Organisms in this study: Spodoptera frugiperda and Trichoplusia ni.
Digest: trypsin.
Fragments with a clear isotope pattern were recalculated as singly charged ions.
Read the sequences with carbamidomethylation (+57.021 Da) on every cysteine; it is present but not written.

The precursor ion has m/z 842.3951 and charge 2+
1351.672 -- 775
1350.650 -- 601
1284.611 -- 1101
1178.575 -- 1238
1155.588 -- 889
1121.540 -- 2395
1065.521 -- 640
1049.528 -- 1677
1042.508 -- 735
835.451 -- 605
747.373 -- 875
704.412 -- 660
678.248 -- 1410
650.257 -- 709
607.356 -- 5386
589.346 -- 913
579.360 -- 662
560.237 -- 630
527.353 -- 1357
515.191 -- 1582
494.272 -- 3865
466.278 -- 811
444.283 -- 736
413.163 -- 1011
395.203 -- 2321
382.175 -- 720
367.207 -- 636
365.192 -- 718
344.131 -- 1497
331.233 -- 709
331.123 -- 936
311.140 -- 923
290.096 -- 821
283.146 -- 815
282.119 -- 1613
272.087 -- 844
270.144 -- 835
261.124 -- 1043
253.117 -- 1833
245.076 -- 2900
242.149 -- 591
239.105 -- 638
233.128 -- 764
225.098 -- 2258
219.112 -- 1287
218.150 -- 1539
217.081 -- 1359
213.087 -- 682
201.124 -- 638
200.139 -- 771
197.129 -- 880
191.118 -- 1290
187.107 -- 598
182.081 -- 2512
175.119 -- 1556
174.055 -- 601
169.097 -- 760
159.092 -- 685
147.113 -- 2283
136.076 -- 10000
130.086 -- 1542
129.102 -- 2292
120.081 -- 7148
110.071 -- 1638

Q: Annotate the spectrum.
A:
| m/z | ion |
|---|---|
| 182.081 | y1 +Y |
| 253.117 | y2 +A |
| 225.098 | b2 +SH |
| 282.119 | b3 +G |
| 395.203 | b4 +L |
| 494.272 | b5 +V |
| 607.356 | b6 +L |
| 704.412 | b7 +P |
| 835.451 | b8 +M |
| 1121.540 | b11 +DGN |
| 1284.611 | b12 +Y |
| 382.175 | y3-H2O |
| 589.346 | b6-H2O |
| 367.207 | a4 |
| 466.278 | a5 |
| 579.360 | a6 |
| 191.118 | int(FA-CO) |
| 219.112 | int(FA) |
| 283.146 | int(YF-CO) |
| 311.140 | int(YF) |
| 515.191 | int(PMDGN) |
| 110.071 | Imm-H |
| 120.081 | Imm-F |
| 136.076 | Imm-Y |

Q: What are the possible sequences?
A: SHGLVLPMDGNYFAY
Match probability: 99%

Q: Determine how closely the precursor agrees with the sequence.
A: The calculated value is m/z 842.3954, and the resulting error is -0.4 ppm.

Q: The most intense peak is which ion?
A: m/z 136.076 = Imm-Y; the immonium ion of tyrosine.

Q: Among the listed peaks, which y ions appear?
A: y1 and y2.

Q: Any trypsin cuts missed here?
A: No missed sites.